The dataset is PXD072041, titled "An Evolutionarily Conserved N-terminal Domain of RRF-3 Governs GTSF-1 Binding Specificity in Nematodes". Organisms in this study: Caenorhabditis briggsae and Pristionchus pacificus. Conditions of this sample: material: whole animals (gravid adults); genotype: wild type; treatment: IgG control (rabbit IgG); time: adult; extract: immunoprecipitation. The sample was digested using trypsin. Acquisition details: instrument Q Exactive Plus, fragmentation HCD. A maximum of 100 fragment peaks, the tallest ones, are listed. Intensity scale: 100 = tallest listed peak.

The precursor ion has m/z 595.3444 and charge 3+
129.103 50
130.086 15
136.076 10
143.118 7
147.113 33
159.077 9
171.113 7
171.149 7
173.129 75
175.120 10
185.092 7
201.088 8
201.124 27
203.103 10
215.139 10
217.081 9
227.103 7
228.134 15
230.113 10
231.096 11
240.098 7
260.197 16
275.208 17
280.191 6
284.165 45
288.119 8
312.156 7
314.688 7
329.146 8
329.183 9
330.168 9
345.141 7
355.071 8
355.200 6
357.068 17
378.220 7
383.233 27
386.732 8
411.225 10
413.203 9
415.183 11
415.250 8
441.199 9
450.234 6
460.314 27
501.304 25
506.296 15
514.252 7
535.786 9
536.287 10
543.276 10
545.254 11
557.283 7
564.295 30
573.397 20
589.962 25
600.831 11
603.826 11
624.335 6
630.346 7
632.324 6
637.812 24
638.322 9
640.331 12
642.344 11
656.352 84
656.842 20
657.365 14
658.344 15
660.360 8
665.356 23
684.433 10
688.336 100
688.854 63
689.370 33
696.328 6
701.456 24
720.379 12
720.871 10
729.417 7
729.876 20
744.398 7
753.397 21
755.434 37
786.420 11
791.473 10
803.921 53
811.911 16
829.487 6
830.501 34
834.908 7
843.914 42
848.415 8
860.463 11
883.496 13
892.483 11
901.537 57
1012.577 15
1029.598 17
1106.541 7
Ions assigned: 129.103 y1-H2O, 130.086 y1-NH3, 147.113 y1, 260.197 y2, 329.146 int QAE, 329.183 int QIS, 378.220 b7²⁺, 415.183 int DEGL, 460.314 y4, 506.296 y9-H2O²⁺, 543.276 b5, 573.397 y5, 684.433 y6-NH3, 701.456 y6, 755.434 b7, 830.501 y7, 883.496 b8, 901.537 y8, 1012.577 y9-NH3, 1029.598 y9
Peptide: LKDEGLVQAEQISIIK
Conf.: 99%
Modified residues: none; Elemental formula: C79H138N20O26; Monoisotopic mass: 1783.0091 Da; Error: +1.3 ppm; Share of listed intensity explained: 25%; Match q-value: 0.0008; From protein: glutaryl-CoA dehydrogenase (ETF) (WBGene00305156, A0A8R1V3E4)